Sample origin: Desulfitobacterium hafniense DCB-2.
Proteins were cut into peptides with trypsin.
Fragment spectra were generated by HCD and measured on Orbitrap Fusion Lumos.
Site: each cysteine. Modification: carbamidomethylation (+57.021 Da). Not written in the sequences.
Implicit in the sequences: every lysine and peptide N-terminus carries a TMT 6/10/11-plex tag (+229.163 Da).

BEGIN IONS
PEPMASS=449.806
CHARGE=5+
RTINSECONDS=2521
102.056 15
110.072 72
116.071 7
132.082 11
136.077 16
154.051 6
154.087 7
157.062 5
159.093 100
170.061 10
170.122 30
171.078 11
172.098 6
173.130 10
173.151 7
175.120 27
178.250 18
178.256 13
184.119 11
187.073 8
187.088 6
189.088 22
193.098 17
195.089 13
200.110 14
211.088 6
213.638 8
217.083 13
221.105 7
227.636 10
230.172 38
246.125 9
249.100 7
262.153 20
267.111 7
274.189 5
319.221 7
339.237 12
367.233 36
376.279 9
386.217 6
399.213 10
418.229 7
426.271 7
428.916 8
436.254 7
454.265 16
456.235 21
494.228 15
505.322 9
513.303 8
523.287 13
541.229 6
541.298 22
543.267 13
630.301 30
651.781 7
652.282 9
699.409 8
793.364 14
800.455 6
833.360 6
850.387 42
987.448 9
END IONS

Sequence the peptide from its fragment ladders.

Precursor record: m/z 449.806 | charge 5+ | neutral mass 2243.994 Da.

For the y series, read from the C-terminus and start from water plus a proton (19.018):
y1 175.120: +156.102 = R
y2 262.153: +87.033 = S
y3 399.213: +137.060 = H
y4 456.235: +57.022 = G
y5 543.267: +87.032 = S
y6 630.301: +87.034 = S
y7 793.364: +163.063 = Y
y8 850.387: +57.023 = G
y9 987.448: +137.061 = H
From the end of the y ladder to the whole peptide (MH+): 1257.55 = a gap of unknown composition

b ladder as read from the N-terminus, with a proton (1.007) as the base:
b1 367.233: +366.226 = H with the terminal +229.16
b2 454.265: +87.032 = S
b3 541.298: +87.033 = S

Given the precursor mass, the b ion at 541.298 and the y ion at 987.448 break bonds that are 717.26 apart: a gap of unknown composition

These steps get as far as HSS<gap 717.26>HGYSSGHSR, leaving the gaps open.

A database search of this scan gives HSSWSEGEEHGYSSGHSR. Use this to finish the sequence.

- WSEGEE: calculated 717.261, observed 717.26
Its calculated mass is 2243.978 Da, and the precursor gives 2243.994.

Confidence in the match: 99%
Assigned peaks: 102.056 is immonium E, 110.072 is immonium H, 136.077 is immonium Y, 159.093 is immonium W, 175.120 is y1, 184.119 is b1^2, 187.073 is internal EG, 189.088 is internal SE-CO, 195.089 is internal HG, 200.110 is y3^2, 217.083 is internal SE, 227.636 is b2^2, 230.172 is whole tag, 249.100 is internal EH-H2O, 262.153 is y2, 267.111 is internal EH, 339.237 is a1, 367.233 is b1, 399.213 is y3, 426.271 is a2, 436.254 is b2-H2O, 454.265 is b2, 456.235 is y4, 494.228 is y9^2, 513.303 is a3, 523.287 is b3-H2O, 541.298 is b3, 543.267 is y5, 630.301 is y6, 651.781 is y12^2, 652.282 is y12^2 iso1, 793.364 is y7, 833.360 is y8-NH3, 850.387 is y8, 987.448 is y9